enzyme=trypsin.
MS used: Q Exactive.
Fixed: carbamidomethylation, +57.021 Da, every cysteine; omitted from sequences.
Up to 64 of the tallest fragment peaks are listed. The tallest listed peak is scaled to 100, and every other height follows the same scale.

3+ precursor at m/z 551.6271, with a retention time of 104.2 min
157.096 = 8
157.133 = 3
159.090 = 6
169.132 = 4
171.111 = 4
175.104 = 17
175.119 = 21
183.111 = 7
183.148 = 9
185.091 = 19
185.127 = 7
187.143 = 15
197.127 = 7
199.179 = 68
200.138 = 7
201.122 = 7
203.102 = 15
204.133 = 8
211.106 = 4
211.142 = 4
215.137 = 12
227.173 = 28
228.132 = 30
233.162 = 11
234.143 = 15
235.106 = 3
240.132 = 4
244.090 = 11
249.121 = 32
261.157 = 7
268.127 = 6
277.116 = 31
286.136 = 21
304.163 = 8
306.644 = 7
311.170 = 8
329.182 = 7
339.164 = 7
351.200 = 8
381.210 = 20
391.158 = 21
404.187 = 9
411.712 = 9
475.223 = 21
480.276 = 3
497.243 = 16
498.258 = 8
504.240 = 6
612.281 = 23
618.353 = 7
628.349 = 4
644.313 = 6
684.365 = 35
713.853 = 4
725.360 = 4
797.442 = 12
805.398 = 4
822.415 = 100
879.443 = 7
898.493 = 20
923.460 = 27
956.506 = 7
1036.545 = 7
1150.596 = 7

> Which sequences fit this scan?
ILFENLTPLHANDR [highly likely, 90%]

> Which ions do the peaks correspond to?
175.12 [y1], 199.18 [a2], 227.17 [b2], 306.64 [y5++], 311.17 [internal NLT-H2O], 329.18 [internal NLT], 391.16 [internal FEN], 404.19 [y3], 411.71 [y7++], 475.22 [y4], 504.24 [internal LFEN], 612.28 [y5], 713.85 [y12++], 725.36 [y6], 805.40 [y7-NH3], 822.42 [y7], 923.46 [y8], 1036.55 [y9], 1150.60 [y10]

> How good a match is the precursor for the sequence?
We calculate m/z 551.6300, so the error is -5.3 ppm.

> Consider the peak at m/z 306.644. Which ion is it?
Peak at m/z 306.644, assigned y5++: the last 5 residues (HANDR), charge 2+.

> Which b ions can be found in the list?
b2.

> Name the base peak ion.
Ion: y7. m/z: 822.415. Corresponds to the last 7 residues (PLHANDR), charge 1+.